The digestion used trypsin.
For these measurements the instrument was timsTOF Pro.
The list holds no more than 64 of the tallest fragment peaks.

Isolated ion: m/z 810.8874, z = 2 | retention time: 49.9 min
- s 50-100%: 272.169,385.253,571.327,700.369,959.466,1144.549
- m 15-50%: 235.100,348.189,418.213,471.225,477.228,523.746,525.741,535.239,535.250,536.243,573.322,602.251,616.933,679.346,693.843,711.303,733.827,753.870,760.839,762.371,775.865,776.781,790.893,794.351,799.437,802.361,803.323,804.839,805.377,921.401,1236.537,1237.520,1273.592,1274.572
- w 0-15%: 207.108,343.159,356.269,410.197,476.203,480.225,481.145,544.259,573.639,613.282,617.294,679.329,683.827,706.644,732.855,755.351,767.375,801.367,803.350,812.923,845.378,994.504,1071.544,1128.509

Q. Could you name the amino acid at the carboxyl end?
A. R, that is, arginine.

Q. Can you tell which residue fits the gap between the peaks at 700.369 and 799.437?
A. The residue matching the gap of 99.068 is valine (V), residue mass 99.068.

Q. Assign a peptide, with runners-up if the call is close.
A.
1. AYLEGQC(+57.02)VEWLPR | 0.99

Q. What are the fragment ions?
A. 1144.55 is y9; 700.37 is y5; 272.17 is y2; 385.25 is y3; 571.33 is y4; 959.47 is y7; 799.44 is y6; 1273.59 is y10; 693.84 is y11²⁺; 477.23 is b4; 921.40 is b8; 802.36 is parent-NH3²⁺; 1236.54 is b10; 471.23 is y7-H2O²⁺; 348.19 is b3; 207.11 is a2; 544.26 is y8²⁺

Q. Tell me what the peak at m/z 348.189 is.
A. The peak at m/z 348.189 is assigned to b3, which represents the first 3 residues (AYL), charge 1+.

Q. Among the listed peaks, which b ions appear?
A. b3, b4, b8 and b10.